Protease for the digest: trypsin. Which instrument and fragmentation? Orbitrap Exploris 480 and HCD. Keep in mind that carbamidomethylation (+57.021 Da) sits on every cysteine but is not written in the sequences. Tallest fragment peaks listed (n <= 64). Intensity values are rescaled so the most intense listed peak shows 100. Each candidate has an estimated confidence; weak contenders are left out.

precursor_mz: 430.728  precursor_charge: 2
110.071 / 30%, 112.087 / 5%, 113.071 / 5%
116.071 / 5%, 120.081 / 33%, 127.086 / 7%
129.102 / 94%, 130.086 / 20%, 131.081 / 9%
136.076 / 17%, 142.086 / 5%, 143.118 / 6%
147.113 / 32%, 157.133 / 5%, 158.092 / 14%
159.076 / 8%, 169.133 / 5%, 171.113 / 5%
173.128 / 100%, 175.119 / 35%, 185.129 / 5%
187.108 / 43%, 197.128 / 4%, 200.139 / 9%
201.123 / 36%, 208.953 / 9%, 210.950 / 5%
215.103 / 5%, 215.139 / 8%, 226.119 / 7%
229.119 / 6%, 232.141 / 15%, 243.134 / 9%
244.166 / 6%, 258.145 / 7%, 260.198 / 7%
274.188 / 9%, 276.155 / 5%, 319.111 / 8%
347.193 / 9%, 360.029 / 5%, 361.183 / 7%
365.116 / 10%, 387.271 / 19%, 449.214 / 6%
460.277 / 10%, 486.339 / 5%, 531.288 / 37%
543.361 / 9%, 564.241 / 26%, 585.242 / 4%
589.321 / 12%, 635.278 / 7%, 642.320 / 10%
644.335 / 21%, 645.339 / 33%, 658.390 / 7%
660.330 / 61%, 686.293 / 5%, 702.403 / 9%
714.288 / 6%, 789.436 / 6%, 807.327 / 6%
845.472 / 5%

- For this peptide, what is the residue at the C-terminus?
  R = arginine.

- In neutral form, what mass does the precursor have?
  Multiplying (m/z − 1.00728) by 2 gives a neutral mass of 859.441 Da.

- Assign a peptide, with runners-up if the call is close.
  SLEGLEGR [0.95]

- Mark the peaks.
  112.09: imm(R-NH3), 158.09: y1-NH3, 173.13: a2, 175.12: y1, 201.12: b2, 232.14: y2, 361.18: y3, 531.29: y5, 642.32: y6-H2O, 660.33: y6

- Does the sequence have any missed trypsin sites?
  There are none.

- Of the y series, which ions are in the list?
  y1, y2, y3, y5 and y6.